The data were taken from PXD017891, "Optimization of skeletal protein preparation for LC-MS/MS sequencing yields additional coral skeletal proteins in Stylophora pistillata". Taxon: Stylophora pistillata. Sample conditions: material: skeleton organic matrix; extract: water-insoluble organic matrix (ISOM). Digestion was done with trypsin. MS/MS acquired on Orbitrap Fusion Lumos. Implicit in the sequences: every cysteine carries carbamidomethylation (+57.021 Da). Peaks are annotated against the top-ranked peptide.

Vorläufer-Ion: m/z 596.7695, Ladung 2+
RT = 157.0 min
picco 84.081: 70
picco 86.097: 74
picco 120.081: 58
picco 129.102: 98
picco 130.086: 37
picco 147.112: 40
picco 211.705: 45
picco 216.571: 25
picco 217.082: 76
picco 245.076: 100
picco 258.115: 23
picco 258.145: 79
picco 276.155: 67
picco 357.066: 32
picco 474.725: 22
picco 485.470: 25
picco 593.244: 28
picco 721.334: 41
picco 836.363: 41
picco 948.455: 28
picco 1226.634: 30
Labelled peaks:
imm(K-NH3) 84.081
imm(L/I) 86.097
y1-H2O 129.102
y1-NH3 130.086
y1 147.112
a2 217.082
b2 245.076
y2-H2O 258.145
y2 276.155
y5 593.244
y6 721.334
y8 948.455
Best hit: DELNKSDDEK
Confidence: 0.99
Other candidates: none in contention
Formula: C47H77N13O23
Mass error: -0.9 ppm
Intensity explained: 71%
Protein: Uncharacterized protein (AWC38_SpisGene4534, A0A2B4SQ90)
Precursor neutral mass: 1191.524 Da
Stretches of unproven order: D1-E2, L3-N4, S6-D8